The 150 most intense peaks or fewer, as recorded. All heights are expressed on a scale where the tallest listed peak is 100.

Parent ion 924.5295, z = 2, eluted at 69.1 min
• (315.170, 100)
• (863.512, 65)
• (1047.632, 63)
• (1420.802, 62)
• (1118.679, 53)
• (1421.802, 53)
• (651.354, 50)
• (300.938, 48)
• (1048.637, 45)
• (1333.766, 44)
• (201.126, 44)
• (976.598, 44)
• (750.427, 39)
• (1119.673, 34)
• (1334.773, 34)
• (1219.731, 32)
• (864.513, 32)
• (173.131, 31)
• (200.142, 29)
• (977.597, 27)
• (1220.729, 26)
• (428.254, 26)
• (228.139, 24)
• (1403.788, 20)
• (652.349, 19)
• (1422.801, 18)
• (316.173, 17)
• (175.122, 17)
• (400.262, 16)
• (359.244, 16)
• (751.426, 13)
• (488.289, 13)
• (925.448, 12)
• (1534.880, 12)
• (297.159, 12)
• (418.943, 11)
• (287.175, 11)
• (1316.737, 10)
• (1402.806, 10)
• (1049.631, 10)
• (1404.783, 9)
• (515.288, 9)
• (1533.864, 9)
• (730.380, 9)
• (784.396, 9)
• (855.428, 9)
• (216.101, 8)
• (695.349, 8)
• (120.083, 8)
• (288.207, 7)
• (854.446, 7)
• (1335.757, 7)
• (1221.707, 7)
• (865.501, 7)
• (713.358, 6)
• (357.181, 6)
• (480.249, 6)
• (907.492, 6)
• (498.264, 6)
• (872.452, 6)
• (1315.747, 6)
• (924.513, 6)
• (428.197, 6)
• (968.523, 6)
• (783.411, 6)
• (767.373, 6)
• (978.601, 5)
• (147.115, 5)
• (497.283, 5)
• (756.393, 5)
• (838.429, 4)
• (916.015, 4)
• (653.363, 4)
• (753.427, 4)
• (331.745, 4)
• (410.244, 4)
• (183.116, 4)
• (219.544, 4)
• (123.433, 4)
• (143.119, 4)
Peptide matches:
#1 SLNLSNTAAILVYEALR (near certain, 99%)
Calculated monoisotopic mass: 1847.0153 Da
Mass error: +15.8 ppm
Intensity explained: 86%
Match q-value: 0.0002
Protein match: Putative tRNA (cytidine(34)-2'-O)-methyltransferase (trmL, A0AAW9JU28)
Taxon: Carnobacterium maltaromaticum
Observed mass: 1847.044 Da
Assigned peaks:
175.122  y1
288.207  y2
359.244  y3
488.289  y4
651.354  y5
750.427  y6
863.512  y7
976.598  y8
1047.632  y9
1118.679  y10
1219.731  y11
1333.766  y12
1420.802  y13
1533.864  y14
201.126  b2
315.170  b3
428.254  b4
515.288  b5
730.380  b7
872.452  b9
1315.747  y12-H2O
1316.737  y12-NH3
1402.806  y13-H2O
1403.788  y13-NH3
183.116  b2-H2O
297.159  b3-H2O
410.244  b4-H2O
497.283  b5-H2O
498.264  b5-NH3
713.358  b7-NH3
783.411  b8-H2O
784.396  b8-NH3
854.446  b9-H2O
855.428  b9-NH3
968.523  b10-NH3
173.131  a2
287.175  a3
400.262  a4
916.015  parent-NH3^2
200.142  int(LN-CO)
216.101  int(NT)
228.139  int(LN)
316.173  b3 13C
751.426  y6 13C
864.513  y7 13C
977.597  y8 13C
978.601  y8 13C2
1048.637  y9 13C
1049.631  y9 13C2
1119.673  y10 13C
1220.729  y11 13C
1334.773  y12 13C
1404.783  y13-NH3 13C
1421.802  y13 13C
1422.801  y13 13C2

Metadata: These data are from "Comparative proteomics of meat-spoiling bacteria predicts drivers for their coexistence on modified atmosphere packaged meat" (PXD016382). Recorded for this sample: material: bacterial cells; medium: meat simulation medium; time: exponential growth phase. Proteins were cut into peptides with trypsin. The instrument was Q Exactive HF-X, and the fragmentation method was HCD.